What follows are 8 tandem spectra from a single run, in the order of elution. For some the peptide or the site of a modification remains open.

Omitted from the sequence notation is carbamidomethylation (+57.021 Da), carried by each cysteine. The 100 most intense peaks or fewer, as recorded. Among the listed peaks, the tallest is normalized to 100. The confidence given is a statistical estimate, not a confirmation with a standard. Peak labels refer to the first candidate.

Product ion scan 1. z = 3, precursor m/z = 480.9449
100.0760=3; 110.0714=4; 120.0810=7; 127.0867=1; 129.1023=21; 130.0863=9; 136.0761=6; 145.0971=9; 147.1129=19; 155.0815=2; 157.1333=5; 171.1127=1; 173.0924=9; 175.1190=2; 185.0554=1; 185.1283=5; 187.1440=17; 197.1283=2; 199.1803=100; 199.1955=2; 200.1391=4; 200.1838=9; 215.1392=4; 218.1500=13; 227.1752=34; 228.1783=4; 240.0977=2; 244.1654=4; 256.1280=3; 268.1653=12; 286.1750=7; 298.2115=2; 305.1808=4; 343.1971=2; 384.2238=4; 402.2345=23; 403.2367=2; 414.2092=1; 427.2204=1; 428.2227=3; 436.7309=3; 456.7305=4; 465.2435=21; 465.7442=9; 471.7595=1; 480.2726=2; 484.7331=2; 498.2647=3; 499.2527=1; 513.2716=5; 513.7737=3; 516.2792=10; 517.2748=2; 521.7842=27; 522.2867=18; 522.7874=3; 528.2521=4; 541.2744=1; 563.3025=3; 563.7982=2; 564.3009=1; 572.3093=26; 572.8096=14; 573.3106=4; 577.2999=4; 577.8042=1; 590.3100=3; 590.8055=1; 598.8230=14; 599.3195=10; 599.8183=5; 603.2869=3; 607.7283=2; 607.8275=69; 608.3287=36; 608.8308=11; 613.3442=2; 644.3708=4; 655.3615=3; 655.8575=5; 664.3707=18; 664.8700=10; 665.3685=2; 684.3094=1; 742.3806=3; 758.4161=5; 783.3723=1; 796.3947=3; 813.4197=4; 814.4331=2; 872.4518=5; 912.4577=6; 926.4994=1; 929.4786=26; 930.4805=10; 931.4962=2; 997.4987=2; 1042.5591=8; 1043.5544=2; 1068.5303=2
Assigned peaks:
* 147.1129 = y(1) +K
* 218.1500 = y(2) +A
* 305.1808 = y(3) +S
* 402.2345 = y(4) +P
* 516.2792 = y(5) +N
* 644.3708 = y(6) +K
* 758.4161 = y(7) +N
* 872.4518 = y(8) +N
* 436.7309 = y(8)++
* 929.4786 = y(9) +G
* 465.2435 = y(9)++
* 1042.5591 = y(10) +L
* 521.7842 = y(10)++
* 572.3093 = y(11)++ +T
* 607.8275 = y(12)++ +A
* 664.3707 = y(13)++ +L
* 227.1752 = b(2) +LL
* 298.2115 = b(3) +A
* 129.1023 = y(1)-H2O
* 130.0863 = y(1)-NH3
* 200.1391 = y(2)-H2O
* 384.2238 = y(4)-H2O
* 498.2647 = y(5)-H2O
* 499.2527 = y(5)-NH3
* 428.2227 = y(8)-NH3++
* 912.4577 = y(9)-NH3
* 456.7305 = y(9)-NH3++
* 513.2716 = y(10)-NH3++
* 563.3025 = y(11)-H2O++
* 598.8230 = y(12)-H2O++
* 655.3615 = y(13)-H2O++
* 655.8575 = y(13)-NH3++
* 199.1803 = a(2)
* 145.0971 = internal AT-CO
* 155.0815 = internal AT-H2O
* 157.1333 = internal LA-CO
* 171.1127 = internal LG
* 173.0924 = internal AT
* 185.1283 = internal LA
* 187.1440 = internal TL-CO
* 197.1283 = internal TL-H2O
* 215.1392 = internal TL
* 256.1280 = internal PSA
* 268.1653 = internal LAT-H2O
* 286.1750 = internal LAT
* 343.1971 = internal ATLG
* 414.2092 = internal GNNK
* 200.1838 = a(2) isotope
* 228.1783 = b(2) isotope
* 403.2367 = y(4) isotope
* 465.7442 = y(9)++ isotope
* 513.7737 = y(10)-NH3++ isotope
* 522.2867 = y(10)++ isotope
* 522.7874 = y(10)++ 2nd isotope
* 572.8096 = y(11)++ isotope
* 573.3106 = y(11)++ 2nd isotope
* 599.3195 = y(12)-H2O++ isotope
* 599.8183 = y(12)-H2O++ 2nd isotope
* 608.3287 = y(12)++ isotope
* 608.8308 = y(12)++ 2nd isotope
* 664.8700 = y(13)++ isotope
* 665.3685 = y(13)++ 2nd isotope
* 930.4805 = y(9) isotope
* 1043.5544 = y(10) isotope
Candidates, best first:
* LLATLGNNKNPSAK | near certain, 99%
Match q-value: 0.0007

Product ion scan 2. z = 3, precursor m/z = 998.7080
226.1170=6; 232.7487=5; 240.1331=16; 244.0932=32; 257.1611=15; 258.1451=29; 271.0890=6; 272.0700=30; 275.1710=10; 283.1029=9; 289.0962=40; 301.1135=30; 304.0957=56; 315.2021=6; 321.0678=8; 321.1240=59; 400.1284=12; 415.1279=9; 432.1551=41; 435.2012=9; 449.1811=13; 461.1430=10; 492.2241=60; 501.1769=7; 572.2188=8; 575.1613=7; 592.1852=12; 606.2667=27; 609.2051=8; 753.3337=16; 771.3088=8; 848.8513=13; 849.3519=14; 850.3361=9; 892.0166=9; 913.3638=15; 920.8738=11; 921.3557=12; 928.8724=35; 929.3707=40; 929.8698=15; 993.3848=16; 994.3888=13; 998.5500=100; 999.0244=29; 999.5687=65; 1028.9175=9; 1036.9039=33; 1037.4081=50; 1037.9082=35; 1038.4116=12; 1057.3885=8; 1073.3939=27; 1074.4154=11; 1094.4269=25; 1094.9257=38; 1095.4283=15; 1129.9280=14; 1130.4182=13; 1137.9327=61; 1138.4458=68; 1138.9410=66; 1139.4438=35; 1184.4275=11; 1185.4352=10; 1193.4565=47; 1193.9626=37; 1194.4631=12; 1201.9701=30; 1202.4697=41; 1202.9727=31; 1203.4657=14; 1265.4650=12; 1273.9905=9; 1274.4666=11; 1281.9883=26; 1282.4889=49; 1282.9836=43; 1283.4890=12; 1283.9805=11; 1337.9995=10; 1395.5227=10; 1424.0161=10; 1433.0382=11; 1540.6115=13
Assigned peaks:
* 275.1710 = y(2) +QK
* 435.2012 = y(3) +C
* 492.2241 = y(4) +G
* 606.2667 = y(5) +N
* 753.3337 = y(6) +F
* 913.3638 = y(7) +C
* 1073.3939 = y(8) +C
* 1540.6115 = y(12)
* 848.8513 = y(13)++ +R
* 928.8724 = y(14)++ +C
* 993.3848 = y(15)++ +E
* 1036.9039 = y(16)++ +S
* 1094.4269 = y(17)++ +D
* 1137.9327 = y(18)++ +S
* 1201.9701 = y(19)++ +Q
* 1281.9883 = y(20)++ +C
* 304.0957 = b(3) +MGD
* 432.1551 = b(4) +Q
* 592.1852 = b(5) +C
* 257.1611 = y(2)-H2O
* 258.1451 = y(2)-NH3
* 1184.4275 = y(9)-NH3
* 1193.4565 = y(19)-NH3++
* 415.1279 = b(4)-NH3
* 575.1613 = b(5)-NH3
* 244.0932 = internal DQ
* 289.0962 = internal QC
* 301.1135 = internal GDQ
* 321.0678 = internal CC
* 461.1430 = internal GDQC
* 849.3519 = y(13)++ isotope
* 929.3707 = y(14)++ isotope
* 929.8698 = y(14)++ 2nd isotope
* 1037.4081 = y(16)++ isotope
* 1037.9082 = y(16)++ 2nd isotope
* 1038.4116 = y(16)++ 3rd isotope
* 1094.9257 = y(17)++ isotope
* 1095.4283 = y(17)++ 2nd isotope
* 1185.4352 = y(9)-NH3 isotope
* 1193.9626 = y(19)-NH3++ isotope
* 1194.4631 = y(19)-NH3++ 2nd isotope
* 1202.4697 = y(19)++ isotope
* 1202.9727 = y(19)++ 2nd isotope
* 1203.4657 = y(19)++ 3rd isotope
* 1282.4889 = y(20)++ isotope
* 1282.9836 = y(20)++ 2nd isotope
* 1283.4890 = y(20)++ 3rd isotope
Candidates, best first:
* MGDQCQSDSECRPNQQCCFNGCQK | likely, 75%

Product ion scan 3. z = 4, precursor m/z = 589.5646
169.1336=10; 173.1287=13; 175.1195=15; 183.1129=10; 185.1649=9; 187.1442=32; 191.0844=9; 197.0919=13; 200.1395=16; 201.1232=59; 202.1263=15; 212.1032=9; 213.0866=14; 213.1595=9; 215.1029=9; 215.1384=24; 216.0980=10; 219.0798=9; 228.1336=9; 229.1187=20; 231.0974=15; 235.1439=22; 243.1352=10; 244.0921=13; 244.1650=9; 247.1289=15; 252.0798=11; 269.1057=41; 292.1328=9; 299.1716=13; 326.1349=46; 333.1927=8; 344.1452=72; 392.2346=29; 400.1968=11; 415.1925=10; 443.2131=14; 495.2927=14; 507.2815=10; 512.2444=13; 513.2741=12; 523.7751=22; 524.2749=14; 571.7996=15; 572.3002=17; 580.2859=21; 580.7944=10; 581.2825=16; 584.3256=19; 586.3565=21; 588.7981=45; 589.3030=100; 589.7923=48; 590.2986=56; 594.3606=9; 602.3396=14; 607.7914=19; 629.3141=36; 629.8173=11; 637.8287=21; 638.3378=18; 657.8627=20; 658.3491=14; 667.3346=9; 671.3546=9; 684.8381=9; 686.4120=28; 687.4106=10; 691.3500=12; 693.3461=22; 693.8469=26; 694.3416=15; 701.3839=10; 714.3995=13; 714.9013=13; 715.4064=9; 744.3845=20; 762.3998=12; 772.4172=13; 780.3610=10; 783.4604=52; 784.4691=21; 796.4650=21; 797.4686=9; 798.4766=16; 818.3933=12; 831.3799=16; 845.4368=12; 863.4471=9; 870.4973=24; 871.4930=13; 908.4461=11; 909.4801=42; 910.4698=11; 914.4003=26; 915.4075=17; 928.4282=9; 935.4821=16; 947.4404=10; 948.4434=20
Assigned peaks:
* 686.4120 = y(6)
* 783.4604 = y(7) +P
* 392.2346 = y(7)++
* 870.4973 = y(8) +S
* 671.3546 = y(12)++
* 215.1384 = b(2) +TI
* 602.3396 = b(5) +LHH
* 798.4766 = b(7) +PV
* 507.2815 = b(9)++ +SQ
* 571.7996 = b(10)++ +E
* 629.3141 = b(11)++ +D
* 693.3461 = b(12)++ +Q
* 584.3256 = b(5)-H2O
* 684.8381 = b(12)-NH3++
* 187.1442 = a(2)
* 572.3002 = b(10)++ isotope
* 629.8173 = b(11)++ isotope
* 687.4106 = y(6) isotope
* 693.8469 = b(12)++ isotope
* 784.4691 = y(7) isotope
* 871.4930 = y(8) isotope
Candidates, best first:
* TILHHPVSQEDQVSPPVELTK picked at isotope +1 | near certain, 99%
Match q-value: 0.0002

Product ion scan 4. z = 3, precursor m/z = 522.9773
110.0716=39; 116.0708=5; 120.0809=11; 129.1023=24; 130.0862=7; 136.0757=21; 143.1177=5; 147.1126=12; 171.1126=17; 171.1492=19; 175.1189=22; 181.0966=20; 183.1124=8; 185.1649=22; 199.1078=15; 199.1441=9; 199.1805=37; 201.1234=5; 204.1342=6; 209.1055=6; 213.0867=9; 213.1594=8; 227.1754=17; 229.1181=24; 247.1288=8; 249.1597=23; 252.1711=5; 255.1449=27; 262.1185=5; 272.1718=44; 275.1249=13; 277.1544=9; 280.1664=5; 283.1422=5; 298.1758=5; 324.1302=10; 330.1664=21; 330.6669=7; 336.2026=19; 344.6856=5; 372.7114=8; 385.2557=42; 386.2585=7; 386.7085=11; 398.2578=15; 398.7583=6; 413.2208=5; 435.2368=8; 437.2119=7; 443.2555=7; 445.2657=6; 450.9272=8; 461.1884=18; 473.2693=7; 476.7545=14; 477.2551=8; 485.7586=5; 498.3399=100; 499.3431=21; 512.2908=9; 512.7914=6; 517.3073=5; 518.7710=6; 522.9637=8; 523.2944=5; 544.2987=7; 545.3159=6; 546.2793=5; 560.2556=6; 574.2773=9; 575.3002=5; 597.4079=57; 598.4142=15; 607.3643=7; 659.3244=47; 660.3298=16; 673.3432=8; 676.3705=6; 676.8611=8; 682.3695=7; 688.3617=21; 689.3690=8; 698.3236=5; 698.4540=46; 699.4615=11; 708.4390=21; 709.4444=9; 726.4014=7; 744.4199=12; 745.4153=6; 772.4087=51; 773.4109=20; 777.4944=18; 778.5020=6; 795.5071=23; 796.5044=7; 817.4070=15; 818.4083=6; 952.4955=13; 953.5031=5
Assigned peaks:
* 175.1189 = y(1) +R
* 272.1718 = y(2) +P
* 385.2557 = y(3) +I
* 498.3399 = y(4) +I
* 597.4079 = y(5) +V
* 698.4540 = y(6) +T
* 795.5071 = y(7) +P
* 398.2578 = y(7)++
* 199.1441 = b(2) +VV
* 336.2026 = b(3) +H
* 544.2987 = b(5) +HA
* 659.3244 = b(6) +D
* 330.1664 = b(6)++
* 772.4087 = b(7) +L
* 386.7085 = b(7)++
* 435.2368 = b(8)++ +P
* 485.7586 = b(9)++ +T
* 255.1449 = y(2)-NH3
* 777.4944 = y(7)-H2O
* 676.3705 = y(12)-NH3++
* 952.4955 = b(9)-H2O
* 476.7545 = b(9)-H2O++
* 171.1492 = a(2)
* 744.4199 = a(7)
* 171.1126 = internal PT-CO
* 181.0966 = internal PT-H2O
* 183.1124 = internal TV-H2O
* 185.1649 = internal VI-CO
* 199.1078 = internal PT
* 199.1805 = internal II-CO
* 201.1234 = internal TV
* 213.1594 = internal VI
* 227.1754 = internal II
* 229.1181 = internal DL
* 247.1288 = internal HH-CO
* 275.1249 = internal HH
* 280.1664 = internal PTV-H2O
* 298.1758 = internal PTV
* 324.1302 = internal HAD
* 437.2119 = internal HADL
* 461.1884 = internal HHAD
* 110.0716 = H immonium
* 330.6669 = b(6)++ isotope
* 386.2585 = y(3) isotope
* 398.7583 = y(7)++ isotope
* 477.2551 = b(9)-H2O++ isotope
* 499.3431 = y(4) isotope
* 598.4142 = y(5) isotope
* 660.3298 = b(6) isotope
* 699.4615 = y(6) isotope
* 773.4109 = b(7) isotope
* 778.5020 = y(7)-H2O isotope
* 796.5044 = y(7) isotope
* 953.5031 = b(9)-H2O isotope
Candidates, best first:
* VVHHADLPTVIIPR | near certain, 99%
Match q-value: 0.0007

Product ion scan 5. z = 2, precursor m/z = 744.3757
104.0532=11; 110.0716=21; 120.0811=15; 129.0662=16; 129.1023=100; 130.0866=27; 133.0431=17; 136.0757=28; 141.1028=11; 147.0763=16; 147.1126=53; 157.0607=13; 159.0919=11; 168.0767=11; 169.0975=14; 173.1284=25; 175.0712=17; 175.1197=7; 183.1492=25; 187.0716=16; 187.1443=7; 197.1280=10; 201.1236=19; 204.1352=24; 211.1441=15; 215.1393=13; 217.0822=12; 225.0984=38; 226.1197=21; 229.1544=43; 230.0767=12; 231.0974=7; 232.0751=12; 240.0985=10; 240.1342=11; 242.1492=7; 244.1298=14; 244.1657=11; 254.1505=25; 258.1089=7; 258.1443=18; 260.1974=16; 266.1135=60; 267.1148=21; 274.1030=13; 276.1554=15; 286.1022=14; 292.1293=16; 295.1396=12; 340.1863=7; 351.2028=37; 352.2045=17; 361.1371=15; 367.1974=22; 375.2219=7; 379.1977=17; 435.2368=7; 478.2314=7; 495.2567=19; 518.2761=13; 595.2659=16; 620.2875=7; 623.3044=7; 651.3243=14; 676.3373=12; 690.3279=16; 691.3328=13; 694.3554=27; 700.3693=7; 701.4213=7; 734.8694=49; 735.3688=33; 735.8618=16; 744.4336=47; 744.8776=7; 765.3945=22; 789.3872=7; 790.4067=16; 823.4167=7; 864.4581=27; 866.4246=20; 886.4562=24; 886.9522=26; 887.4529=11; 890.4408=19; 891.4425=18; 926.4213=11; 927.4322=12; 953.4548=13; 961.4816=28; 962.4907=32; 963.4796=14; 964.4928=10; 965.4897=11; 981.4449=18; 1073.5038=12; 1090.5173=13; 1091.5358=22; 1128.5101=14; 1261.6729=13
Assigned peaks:
* 147.1126 = y(1) +K
* 276.1554 = y(2) +E
* 375.2219 = y(3) +V
* 690.3279 = y(6) +ADE
* 789.3872 = y(7) +V
* 890.4408 = y(8) +T
* 961.4816 = y(9) +A
* 1090.5173 = y(10) +E
* 129.1023 = y(1)-H2O
* 130.0866 = y(1)-NH3
* 258.1443 = y(2)-H2O
* 1073.5038 = y(10)-NH3
* 168.0767 = b(2)-H2O
* 266.1135 = b(3)-NH3
* 379.1977 = b(4)-NH3
* 734.8694 = precursor-NH3++
* 340.1863 = internal PLE
* 267.1148 = b(3)-NH3 isotope
* 691.3328 = y(6) isotope
* 735.3688 = precursor-NH3++ isotope
* 891.4425 = y(8) isotope
* 962.4907 = y(9) isotope
Candidates, best first:
* QGPLEATVADEVEK picked at isotope +2 | near certain, 98%
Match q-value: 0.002

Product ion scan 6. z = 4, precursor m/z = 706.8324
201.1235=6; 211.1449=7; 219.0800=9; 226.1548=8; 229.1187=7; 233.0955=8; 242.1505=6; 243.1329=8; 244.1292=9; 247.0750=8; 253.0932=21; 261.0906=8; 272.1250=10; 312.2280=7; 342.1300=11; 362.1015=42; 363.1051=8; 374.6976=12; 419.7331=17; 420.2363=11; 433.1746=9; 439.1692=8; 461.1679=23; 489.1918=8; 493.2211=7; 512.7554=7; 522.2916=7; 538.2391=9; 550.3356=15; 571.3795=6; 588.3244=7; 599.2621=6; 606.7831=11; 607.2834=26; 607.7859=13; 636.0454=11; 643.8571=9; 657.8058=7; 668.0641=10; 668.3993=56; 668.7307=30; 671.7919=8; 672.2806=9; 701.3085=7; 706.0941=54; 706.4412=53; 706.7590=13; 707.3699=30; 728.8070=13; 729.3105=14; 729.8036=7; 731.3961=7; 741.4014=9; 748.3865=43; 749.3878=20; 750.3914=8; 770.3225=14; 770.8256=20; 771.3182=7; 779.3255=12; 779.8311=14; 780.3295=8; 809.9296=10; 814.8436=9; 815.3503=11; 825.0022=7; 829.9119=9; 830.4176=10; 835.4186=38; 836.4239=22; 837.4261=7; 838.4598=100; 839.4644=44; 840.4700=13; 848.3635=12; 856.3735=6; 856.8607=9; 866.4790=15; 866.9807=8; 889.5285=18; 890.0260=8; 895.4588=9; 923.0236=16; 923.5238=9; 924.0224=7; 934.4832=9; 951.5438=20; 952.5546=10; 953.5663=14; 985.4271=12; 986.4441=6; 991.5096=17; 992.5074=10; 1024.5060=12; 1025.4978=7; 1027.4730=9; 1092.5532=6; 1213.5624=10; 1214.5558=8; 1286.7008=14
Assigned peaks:
* 522.2916 = y(4)
* 748.3865 = y(6) +PE
* 374.6976 = y(6)++
* 835.4186 = y(7) +S
* 934.4832 = y(8) +V
* 991.5096 = y(9) +G
* 1092.5532 = y(10) +T
* 253.0932 = b(2) +HD
* 439.1692 = b(3) +W
* 538.2391 = b(4) +V
* 701.3085 = b(5) +Y
* 848.3635 = b(6) +F
* 985.4271 = b(7) +H
* 493.2211 = b(7)++
* 671.7919 = b(10)++ +PME
* 728.8070 = b(11)++ +N
* 779.3255 = b(12)++ +T
* 814.8436 = b(13)++ +A
* 770.3225 = b(12)-H2O++
* 770.8256 = b(12)-NH3++
* 856.3735 = b(14)-H2O++
* 856.8607 = b(14)-NH3++
* 244.1292 = internal GVS
* 342.1300 = internal PED
* 729.3105 = b(11)++ isotope
* 749.3878 = y(6) isotope
* 750.3914 = y(6) 2nd isotope
* 779.8311 = b(12)++ isotope
* 780.3295 = b(12)++ 2nd isotope
* 815.3503 = b(13)++ isotope
* 836.4239 = y(7) isotope
* 837.4261 = y(7) 2nd isotope
* 992.5074 = y(9) isotope
Candidates, best first:
* HDWVYFHPMENTATTGVSPEDFIK picked at isotope +3 | near certain, 99%
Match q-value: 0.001

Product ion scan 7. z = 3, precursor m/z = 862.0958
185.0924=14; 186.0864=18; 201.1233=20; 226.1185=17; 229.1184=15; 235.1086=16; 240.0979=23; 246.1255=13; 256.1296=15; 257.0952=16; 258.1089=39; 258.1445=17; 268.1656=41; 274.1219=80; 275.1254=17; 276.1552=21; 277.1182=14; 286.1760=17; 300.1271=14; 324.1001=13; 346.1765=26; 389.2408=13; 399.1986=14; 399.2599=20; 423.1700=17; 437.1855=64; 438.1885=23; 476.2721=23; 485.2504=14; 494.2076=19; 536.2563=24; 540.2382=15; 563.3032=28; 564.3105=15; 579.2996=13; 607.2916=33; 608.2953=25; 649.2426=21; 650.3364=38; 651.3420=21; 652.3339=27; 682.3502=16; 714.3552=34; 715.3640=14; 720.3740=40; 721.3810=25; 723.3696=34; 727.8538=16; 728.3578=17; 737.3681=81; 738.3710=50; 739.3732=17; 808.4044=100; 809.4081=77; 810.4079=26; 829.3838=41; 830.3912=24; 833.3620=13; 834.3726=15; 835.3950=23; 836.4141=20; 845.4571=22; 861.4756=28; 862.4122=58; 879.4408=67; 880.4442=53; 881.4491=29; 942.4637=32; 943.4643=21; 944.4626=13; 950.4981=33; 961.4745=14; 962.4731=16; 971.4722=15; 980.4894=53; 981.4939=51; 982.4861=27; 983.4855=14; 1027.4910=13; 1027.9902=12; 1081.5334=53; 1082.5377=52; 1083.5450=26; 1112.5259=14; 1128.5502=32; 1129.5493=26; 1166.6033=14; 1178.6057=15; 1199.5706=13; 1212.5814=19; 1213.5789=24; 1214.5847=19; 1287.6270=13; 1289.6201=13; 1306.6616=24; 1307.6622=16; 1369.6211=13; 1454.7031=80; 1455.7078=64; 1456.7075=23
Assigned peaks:
* 485.2504 = y(3) +FYR
* 714.3552 = y(5) +TQ
* 829.3838 = y(6) +D
* 942.4637 = y(7) +L
* 1128.5502 = y(8) +W
* 1199.5706 = y(9) +A
* 1454.7031 = y(12) +PAS
* 727.8538 = y(12)++
* 186.0864 = b(2) +NA
* 300.1271 = b(3) +N
* 399.1986 = b(4) +V
* 961.4745 = b(9)
* 682.3502 = b(7)-H2O
* 1112.5259 = b(11)-NH3
* 715.3640 = y(5) isotope
* 728.3578 = y(12)++ isotope
* 830.3912 = y(6) isotope
* 943.4643 = y(7) isotope
* 944.4626 = y(7) 2nd isotope
* 962.4731 = b(9) isotope
* 1129.5493 = y(8) isotope
* 1455.7078 = y(12) isotope
* 1456.7075 = y(12) 2nd isotope
Candidates, best first:
* NANVTTVFNPAPASAWLDTQFYR picked at isotope +1 | near certain, 99%
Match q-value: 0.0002

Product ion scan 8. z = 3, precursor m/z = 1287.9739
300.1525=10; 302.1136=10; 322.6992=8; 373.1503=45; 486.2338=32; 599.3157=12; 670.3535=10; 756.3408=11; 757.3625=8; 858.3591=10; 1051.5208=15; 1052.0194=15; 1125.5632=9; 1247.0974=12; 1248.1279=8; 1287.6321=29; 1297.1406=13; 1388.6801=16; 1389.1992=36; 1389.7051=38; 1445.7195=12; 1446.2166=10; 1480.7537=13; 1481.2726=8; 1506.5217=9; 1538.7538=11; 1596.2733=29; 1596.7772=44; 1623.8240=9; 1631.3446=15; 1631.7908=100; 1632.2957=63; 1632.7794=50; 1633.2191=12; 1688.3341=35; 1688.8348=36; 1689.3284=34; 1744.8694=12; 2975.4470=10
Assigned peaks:
* 756.3408 = y(6)
* 1051.5208 = y(18)++
* 1247.0974 = y(21)++ +EFD
* 1388.6801 = y(24)++ +ALV
* 1480.7537 = y(26)++ +AI
* 302.1136 = b(2) +WD
* 373.1503 = b(3) +A
* 486.2338 = b(4) +L
* 599.3157 = b(5) +I
* 670.3535 = b(6) +A
* 300.1525 = internal DAL
* 1052.0194 = y(18)++ isotope
Candidates, best first:
* WDALIADDAIALVEFDMREPLTIGSTFIPHDMTR picked at isotope +2 | very likely, 90%
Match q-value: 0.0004

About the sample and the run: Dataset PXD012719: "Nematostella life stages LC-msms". This one is from Nematostella vectensis. For digestion, trypsin was used. Spectra from Q Exactive, fragmentation method HCD.